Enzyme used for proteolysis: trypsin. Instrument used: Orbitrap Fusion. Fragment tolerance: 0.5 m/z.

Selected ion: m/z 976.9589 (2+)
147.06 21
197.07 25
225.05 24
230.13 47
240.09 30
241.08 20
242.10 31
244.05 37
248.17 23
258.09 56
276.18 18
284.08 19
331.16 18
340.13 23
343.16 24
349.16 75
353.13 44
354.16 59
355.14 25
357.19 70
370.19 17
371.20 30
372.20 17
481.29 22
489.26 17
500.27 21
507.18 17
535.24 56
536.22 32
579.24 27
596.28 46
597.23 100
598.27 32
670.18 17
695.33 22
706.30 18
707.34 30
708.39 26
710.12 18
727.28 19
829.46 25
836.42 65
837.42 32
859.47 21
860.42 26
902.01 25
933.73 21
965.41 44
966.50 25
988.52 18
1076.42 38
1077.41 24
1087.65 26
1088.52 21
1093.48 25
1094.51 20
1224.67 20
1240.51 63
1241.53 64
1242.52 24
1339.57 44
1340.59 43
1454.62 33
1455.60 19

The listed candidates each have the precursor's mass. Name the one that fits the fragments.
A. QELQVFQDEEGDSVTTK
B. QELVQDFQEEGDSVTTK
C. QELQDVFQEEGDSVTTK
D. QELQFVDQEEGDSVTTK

It is C, QELQDVFQEEGDSVTTK.

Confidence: high, 99%
Ion assignments: 147.06 (y1) | 248.17 (y2) | 349.16 (y3) | 535.24 (y5) | 707.34 (y7) | 836.42 (y8) | 965.41 (y9) | 1093.48 (y10) | 1240.51 (y11) | 1339.57 (y12) | 1454.62 (y13) | 258.09 (b2) | 371.20 (b3) | 860.42 (b7) | 988.52 (b8) | 331.16 (y3-18) | 240.09 (b2-18) | 353.13 (b3-18) | 354.16 (b3-17) | 481.29 (b4-18) | 596.28 (b5-18) | 597.23 (b5-17) | 695.33 (b6-18) | 230.13 (a2) | 343.16 (a3) | 598.27 (b5-17 iso1) | 837.42 (y8 iso1) | 966.50 (y9 iso1) | 1094.51 (y10 iso1) | 1340.59 (y12 iso1) | 1455.60 (y13 iso1)